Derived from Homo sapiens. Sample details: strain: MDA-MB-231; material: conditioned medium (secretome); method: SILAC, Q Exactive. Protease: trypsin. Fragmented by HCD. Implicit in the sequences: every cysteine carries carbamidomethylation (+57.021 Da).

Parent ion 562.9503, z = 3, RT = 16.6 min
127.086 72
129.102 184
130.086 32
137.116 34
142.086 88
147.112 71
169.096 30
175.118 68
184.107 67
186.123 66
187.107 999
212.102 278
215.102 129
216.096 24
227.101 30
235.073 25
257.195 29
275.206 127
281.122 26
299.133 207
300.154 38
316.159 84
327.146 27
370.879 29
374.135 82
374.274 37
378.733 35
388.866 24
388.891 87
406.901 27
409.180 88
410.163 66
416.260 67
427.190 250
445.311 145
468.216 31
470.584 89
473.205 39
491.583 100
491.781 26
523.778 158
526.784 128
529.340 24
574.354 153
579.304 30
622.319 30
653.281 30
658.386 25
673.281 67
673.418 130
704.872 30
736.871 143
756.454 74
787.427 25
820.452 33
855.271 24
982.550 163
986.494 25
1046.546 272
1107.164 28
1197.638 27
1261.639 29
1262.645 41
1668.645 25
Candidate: DVPNSQPEM(ox)VEAVKK
Confidence in the match: 99%
Close rivals: none
Modified residues: oxidation on M9
Molecular formula: C71H119N19O26S
Calculated mass: 1685.8294 Da
Error: -0.2 ppm
Share of listed intensity explained: 76%
Bonds covered: 10 of 14
Protein's organism: Homo sapiens
Precursor neutral mass: 1685.829 Da
Order not shown by the fragments: D1-V2, P3-N4, S5-Q6, P7-E8
Peak identities: y1-H2O at 129.10, y1-NH3 at 130.09, y1 at 147.11, PN-CO internal at 184.11, a2 at 187.11, PN internal at 212.10, b2 at 215.10, SQ internal at 216.10, PE internal at 227.10, y2-H2O at 257.20, y2 at 275.21, PNS-H2O internal at 281.12, PNS internal at 299.13, VEA internal at 300.15, PEM(ox) internal at 374.14, y3 at 374.27, PNSQ internal at 427.19, y4 at 445.31, PEM(ox)V internal at 473.21, y13^3+ at 491.58, y9-CH4SO^2+ at 491.78, y9^2+ at 523.78, y5 at 574.35, y11-H2O^2+ at 622.32, PNSQPE internal at 653.28, PEM(ox)VEA internal at 673.28, y6 at 673.42, y13-CH4SO^2+ at 704.87, y13^2+ at 736.87, y7-CH4SO at 756.45, y7 at 820.45, y9-CH4SO at 982.55, y9 at 1046.55, y11-CH4SO at 1197.64, y11 at 1261.64, y11 isotope at 1262.65